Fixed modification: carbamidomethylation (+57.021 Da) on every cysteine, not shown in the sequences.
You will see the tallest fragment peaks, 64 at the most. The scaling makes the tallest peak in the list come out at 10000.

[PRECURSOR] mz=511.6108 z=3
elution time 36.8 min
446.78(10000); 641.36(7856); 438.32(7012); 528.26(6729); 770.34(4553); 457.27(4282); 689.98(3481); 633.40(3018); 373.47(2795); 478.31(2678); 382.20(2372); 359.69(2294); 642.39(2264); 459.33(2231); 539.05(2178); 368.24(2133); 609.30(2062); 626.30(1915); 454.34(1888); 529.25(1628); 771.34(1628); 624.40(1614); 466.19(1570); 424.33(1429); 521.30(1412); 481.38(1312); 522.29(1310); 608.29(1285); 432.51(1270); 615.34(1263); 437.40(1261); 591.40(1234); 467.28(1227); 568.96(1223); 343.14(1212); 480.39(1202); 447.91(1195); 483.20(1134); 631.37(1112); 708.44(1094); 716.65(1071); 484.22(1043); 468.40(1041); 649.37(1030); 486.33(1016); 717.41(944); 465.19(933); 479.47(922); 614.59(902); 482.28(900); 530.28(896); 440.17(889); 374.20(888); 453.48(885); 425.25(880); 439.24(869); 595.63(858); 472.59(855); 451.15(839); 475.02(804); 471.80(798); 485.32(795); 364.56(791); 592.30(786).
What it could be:
* (+26)-KLEAASHELANAPR (confidence 85%)
Calculated monoisotopic mass: 1531.8107 Da; Error: -0.1 ppm; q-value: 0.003; Protein's organism: Trypanosoma cruzi; Observed mass: 1531.811 Da; Order not shown by the fragments: A4-S6, P13-R14
Fragment annotation: y_3 343.14, y_4 457.27, y_5 528.26, y_6 641.36, y_7 770.34, y_8^2 454.34, y_11^2 568.96, y_12^2 633.40, y_13^2 689.98, b_6 626.30, b_7^2 382.20, b_8^2 446.78, b_12^2 631.37, b_5-18 521.30, b_6-18 608.29, b_6-17 609.30, y_5+i 529.25, y_6+i 642.39, y_7+i 771.34

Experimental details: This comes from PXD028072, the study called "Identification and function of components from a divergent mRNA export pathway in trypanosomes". The biological source of the sample is Trypanosoma cruzi Dm28c. Sample conditions: strain: Dm28c; genotype: wild type. Proteins were digested with trypsin. Acquired on LTQ Orbitrap XL ETD. The fragment scans are low resolution (about ±0.5 m/z).